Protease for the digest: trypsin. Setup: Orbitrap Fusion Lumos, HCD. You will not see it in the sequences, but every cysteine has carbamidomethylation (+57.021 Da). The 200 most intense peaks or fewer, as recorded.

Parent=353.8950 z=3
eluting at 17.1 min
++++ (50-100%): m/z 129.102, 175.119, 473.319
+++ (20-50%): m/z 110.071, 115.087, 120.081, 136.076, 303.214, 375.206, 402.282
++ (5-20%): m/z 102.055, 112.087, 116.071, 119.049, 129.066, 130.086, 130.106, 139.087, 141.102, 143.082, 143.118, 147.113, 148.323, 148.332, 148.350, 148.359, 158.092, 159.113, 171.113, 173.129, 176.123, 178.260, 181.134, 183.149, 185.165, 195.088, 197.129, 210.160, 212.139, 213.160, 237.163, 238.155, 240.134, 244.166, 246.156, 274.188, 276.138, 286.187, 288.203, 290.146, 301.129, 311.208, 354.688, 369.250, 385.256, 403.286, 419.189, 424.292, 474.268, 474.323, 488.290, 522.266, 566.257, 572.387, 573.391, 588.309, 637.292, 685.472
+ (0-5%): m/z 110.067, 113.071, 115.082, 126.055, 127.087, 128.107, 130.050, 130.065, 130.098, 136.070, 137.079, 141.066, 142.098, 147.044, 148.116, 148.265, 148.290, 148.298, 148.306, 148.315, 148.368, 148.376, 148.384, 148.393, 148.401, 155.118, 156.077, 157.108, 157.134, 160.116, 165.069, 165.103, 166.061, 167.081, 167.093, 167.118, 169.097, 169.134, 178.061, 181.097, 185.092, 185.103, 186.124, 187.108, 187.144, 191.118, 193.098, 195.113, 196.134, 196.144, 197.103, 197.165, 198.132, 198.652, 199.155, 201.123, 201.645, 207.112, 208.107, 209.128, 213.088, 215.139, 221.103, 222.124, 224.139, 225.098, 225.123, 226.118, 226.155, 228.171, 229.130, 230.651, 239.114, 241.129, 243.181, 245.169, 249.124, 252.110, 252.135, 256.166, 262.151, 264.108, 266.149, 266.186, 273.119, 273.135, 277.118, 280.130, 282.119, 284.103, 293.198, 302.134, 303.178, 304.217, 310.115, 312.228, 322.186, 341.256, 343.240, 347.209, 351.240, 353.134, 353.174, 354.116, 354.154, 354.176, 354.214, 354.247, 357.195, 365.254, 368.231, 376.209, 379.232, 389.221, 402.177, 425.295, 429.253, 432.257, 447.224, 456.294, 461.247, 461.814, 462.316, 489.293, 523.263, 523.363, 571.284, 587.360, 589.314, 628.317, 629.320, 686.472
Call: M(+15.99)KVLVAVKR - 98%
Modifications: oxidation on M1 | Precursor mass error: -0.2 ppm | Intensity explained: 33% | Bonds covered: 7 of 8 | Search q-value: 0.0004 | Precursor neutral mass: 1058.663 Da | Order taken from the database: M1-K2
Annotation: R-17 immonium at 112.087 | y1-18 at 157.108 | y1-17 at 158.092 | y1 at 175.119 | y1+i at 176.123 | y3^2 at 201.645 | b2-64 at 212.139 | y4^2 at 237.163 | b2 at 276.138 | y2-17 at 286.187 | y2 at 303.214 | y2+i at 304.217 | b3-64 at 311.208 | internal VLV at 312.228 | internal KVL at 341.256 | y6^2 at 343.240 | a3 at 347.209 | b3-18 at 357.195 | b3 at 375.206 | b3+i at 376.209 | b7^2 at 379.232 | y3-17 at 385.256 | y3 at 402.282 | y3+i at 403.286 | b4-64 at 424.292 | b4-64+i at 425.295 | y4-17 at 456.294 | y4 at 473.319 | y4+i at 474.323 | b4 at 488.290 | b4+i at 489.293 | b5-64 at 523.363 | y5 at 572.387 | y5+i at 573.391 | b5 at 587.360 | y6 at 685.472 | y6+i at 686.472